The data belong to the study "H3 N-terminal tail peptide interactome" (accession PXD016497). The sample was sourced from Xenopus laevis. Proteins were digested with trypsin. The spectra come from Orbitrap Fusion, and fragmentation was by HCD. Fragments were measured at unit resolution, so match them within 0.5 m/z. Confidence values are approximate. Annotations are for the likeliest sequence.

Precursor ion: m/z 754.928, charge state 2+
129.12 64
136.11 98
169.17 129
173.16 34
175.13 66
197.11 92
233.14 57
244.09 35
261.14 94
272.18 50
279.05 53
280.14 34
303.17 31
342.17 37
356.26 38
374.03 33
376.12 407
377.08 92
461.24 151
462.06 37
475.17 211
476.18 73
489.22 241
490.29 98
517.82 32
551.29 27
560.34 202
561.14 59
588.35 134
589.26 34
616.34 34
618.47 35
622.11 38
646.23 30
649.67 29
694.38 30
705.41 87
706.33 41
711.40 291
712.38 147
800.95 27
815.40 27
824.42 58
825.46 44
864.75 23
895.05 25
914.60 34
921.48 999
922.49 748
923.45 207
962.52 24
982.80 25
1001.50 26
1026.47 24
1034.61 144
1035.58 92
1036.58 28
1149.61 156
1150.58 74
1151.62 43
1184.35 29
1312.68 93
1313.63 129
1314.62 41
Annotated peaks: 175.13 is y1 +R, 272.18 is y2 +P, 711.40 is y7, 356.26 is y7 2+, 824.42 is y8 +L, 921.48 is y9 +P, 461.24 is y9 2+, 1034.61 is y10 +L, 517.82 is y10 2+, 1149.61 is y11 +D, 1312.68 is y12 +Y, 705.41 is y13 2+ +P, 197.11 is b2 +VP, 475.17 is b4 +YD, 588.35 is b5 +L, 694.38 is y7-NH3, 342.17 is b3-H2O, 169.17 is a2, 560.34 is a5, 136.11 is imm. Y, 476.18 is b4 13C, 589.26 is b5 13C, 712.38 is y7 13C, 922.49 is y9 13C, 1035.58 is y10 13C, 1150.58 is y11 13C
Possible identities:
1. VPYDLPLPSGVVPR | 99%
Elemental formula: C71H113N17O19; Monoisotopic mass: 1507.8399 Da; Matched intensity: 64%; Backbone bonds with an ion: 9 of 13; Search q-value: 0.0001; Protein's organism: Xenopus laevis